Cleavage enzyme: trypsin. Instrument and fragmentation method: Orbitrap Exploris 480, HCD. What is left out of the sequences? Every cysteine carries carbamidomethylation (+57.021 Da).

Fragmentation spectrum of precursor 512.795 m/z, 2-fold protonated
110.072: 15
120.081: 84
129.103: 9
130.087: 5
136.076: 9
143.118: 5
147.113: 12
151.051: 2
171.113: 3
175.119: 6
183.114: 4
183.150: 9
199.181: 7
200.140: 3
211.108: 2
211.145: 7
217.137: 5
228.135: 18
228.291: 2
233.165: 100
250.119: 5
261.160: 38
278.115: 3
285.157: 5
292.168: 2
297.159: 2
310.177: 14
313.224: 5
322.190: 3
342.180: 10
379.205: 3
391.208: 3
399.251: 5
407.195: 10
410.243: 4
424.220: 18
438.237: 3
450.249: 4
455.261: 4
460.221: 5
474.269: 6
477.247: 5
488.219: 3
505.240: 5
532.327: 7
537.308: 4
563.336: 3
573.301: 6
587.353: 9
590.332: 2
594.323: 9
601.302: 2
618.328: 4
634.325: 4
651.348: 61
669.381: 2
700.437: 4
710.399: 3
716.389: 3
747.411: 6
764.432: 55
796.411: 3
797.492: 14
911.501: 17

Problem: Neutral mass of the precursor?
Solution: It comes to 1023.575 Da, via (m/z − 1.00728) × 2.

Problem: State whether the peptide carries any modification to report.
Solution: No reportable modification.

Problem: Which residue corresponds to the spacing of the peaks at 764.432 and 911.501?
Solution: It works out to 147.069, which fits phenylalanine (F) (residue mass 147.068).

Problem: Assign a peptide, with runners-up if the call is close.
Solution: IFIGGLNYK (prob. 0.99)

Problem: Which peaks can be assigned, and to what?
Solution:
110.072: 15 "unassigned"
120.081: 84 "Imm-F"
129.103: 9 "y1-H2O"
130.087: 5 "y1-NH3"
136.076: 9 "Imm-Y"
143.118: 5 "int IG-CO"
147.113: 12 "y1"
151.051: 2 "unassigned"
171.113: 3 "int IG"
175.119: 6 "unassigned"
183.114: 4 "unassigned"
183.150: 9 "unassigned"
199.181: 7 "unassigned"
200.140: 3 "unassigned"
211.108: 2 "unassigned"
211.145: 7 "unassigned"
217.137: 5 "unassigned"
228.135: 18 "unassigned"
228.291: 2 "unassigned"
233.165: 100 "a2"
250.119: 5 "int NY-CO"
261.160: 38 "b2"
278.115: 3 "int NY"
285.157: 5 "int GLN"
292.168: 2 "y2-H2O"
297.159: 2 "unassigned"
310.177: 14 "y2"
313.224: 5 "unassigned"
322.190: 3 "unassigned"
342.180: 10 "int GGLN"
379.205: 3 "unassigned"
391.208: 3 "unassigned"
399.251: 5 "unassigned"
407.195: 10 "y3-NH3"
410.243: 4 "unassigned"
424.220: 18 "y3"
438.237: 3 "unassigned"
450.249: 4 "unassigned"
455.261: 4 "unassigned"
460.221: 5 "unassigned"
474.269: 6 "unassigned"
477.247: 5 "unassigned"
488.219: 3 "unassigned"
505.240: 5 "unassigned"
532.327: 7 "unassigned"
537.308: 4 "y4"
563.336: 3 "unassigned"
573.301: 6 "unassigned"
587.353: 9 "unassigned"
590.332: 2 "unassigned"
594.323: 9 "y5"
601.302: 2 "unassigned"
618.328: 4 "unassigned"
634.325: 4 "y6-NH3"
651.348: 61 "y6"
669.381: 2 "unassigned"
700.437: 4 "unassigned"
710.399: 3 "unassigned"
716.389: 3 "unassigned"
747.411: 6 "y7-NH3"
764.432: 55 "y7"
796.411: 3 "unassigned"
797.492: 14 "unassigned"
911.501: 17 "y8"
Probable second peptide in the scan: INPLLLGER, charge 2, m/z 512.81; its peaks: y1 175.12, b2 228.14, y4 474.27, y5 587.35, y6 700.44, y7 797.49